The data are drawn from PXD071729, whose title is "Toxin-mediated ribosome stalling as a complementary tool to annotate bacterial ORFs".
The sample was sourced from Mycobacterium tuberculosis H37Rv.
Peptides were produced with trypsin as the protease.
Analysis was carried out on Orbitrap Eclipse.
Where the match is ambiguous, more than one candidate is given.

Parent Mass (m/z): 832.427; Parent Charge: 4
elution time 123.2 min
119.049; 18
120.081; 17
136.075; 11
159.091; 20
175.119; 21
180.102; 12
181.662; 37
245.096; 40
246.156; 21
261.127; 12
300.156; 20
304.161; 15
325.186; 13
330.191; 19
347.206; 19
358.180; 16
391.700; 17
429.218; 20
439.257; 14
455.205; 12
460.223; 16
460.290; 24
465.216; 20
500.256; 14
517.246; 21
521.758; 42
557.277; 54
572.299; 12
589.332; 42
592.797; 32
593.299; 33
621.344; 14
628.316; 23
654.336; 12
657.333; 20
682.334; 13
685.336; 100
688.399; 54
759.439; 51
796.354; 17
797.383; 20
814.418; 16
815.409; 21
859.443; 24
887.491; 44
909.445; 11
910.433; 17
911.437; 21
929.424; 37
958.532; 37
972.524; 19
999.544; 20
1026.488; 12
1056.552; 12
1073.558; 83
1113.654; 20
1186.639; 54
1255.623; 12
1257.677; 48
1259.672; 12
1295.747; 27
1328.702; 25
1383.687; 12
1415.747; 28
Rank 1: LM[+15.9949]AGAGPAPM[+15.9949]LAAAAGWQTLSAALDAQAVELTAR
Assignment confidence: 99%
Other possibilities: none
Modifications: oxidation on M2 and oxidation on M10
Chemical formula: C144H236N40O46S2
Monoisotopic mass: 3325.6799 Da
Intensity explained: 58%
Bonds covered: 21 of 33
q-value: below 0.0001
Protein: PPE family immunomodulator PPE68 (PPE68, P9WHW9)
Location: 15-48
Organism: Mycobacterium tuberculosis
Residues whose order the peaks leave open: L1-M2, A3-A5, P7-A8, P9-M10, L11-A14, A15-G16, W17-L20
Fragment assignments:
mz,ion
159.091,imm W
175.119,y_1
245.096,int(PM[+15.9949])
246.156,y_2
261.127,b_2
300.156,int(ALD)
325.186,b_4-CH4SO
347.206,y_3
358.180,int(PM[+15.9949]L)
429.218,int(APM[+15.9949]L)
460.223,b_5
460.290,y_4
500.256,int(PM[+15.9949]LAA)
517.246,b_6
572.299,y_5-NH3
589.332,y_5
685.336,b_8
688.399,y_6
759.439,y_7
887.491,y_8
929.424,b_10
958.532,y_9
972.524,y_18(2+)
1073.558,y_10
1186.639,y_11
1255.623,b_14
1257.677,y_12
1328.702,y_13
1383.687,b_16
1415.747,y_14